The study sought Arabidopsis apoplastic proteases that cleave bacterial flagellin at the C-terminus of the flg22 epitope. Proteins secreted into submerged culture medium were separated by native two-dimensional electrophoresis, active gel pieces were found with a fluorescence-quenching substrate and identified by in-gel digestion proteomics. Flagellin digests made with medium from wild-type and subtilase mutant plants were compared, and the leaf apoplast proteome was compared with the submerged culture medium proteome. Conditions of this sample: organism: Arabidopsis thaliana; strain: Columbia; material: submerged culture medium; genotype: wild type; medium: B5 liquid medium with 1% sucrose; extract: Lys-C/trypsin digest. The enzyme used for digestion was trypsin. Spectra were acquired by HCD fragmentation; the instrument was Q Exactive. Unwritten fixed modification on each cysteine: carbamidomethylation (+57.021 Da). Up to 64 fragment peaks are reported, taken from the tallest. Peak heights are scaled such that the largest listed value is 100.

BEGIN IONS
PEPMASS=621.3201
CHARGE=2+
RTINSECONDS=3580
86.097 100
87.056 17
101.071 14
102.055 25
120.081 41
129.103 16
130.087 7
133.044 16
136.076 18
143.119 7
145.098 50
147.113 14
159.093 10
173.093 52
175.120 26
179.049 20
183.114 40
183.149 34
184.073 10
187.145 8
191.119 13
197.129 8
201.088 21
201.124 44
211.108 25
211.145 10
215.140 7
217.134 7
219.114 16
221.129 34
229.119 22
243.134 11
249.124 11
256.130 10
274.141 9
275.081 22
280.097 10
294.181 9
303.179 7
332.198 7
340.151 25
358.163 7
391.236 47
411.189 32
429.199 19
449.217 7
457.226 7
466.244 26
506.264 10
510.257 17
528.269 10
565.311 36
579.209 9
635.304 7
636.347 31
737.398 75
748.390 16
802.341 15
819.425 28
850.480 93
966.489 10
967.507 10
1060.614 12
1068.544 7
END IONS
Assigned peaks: 86.097 [imm. L/I], 102.055 [imm. E], 120.081 [imm. F], 129.103 [y1-H2O], 130.087 [y1-NH3], 145.098 [a2], 147.113 [y1], 173.093 [b2], 256.130 [b3-H2O], 274.141 [b3], 294.181 [y2], 332.198 [internal FAL], 340.151 [internal LED-H2O], 358.163 [internal LED], 391.236 [y3], 429.199 [internal ALED], 506.264 [y4], 635.304 [y5], 748.390 [y6], 819.425 [y7], 966.489 [y8]
Peptide candidates:
* TATFALEDPFK with an M+2 precursor, very high
Modifications: none | Theoretical neutral mass: 1238.6183 Da | Share of listed intensity explained: 37% | Bond coverage: 9 of 10 | Stretches of unproven order: T1-A2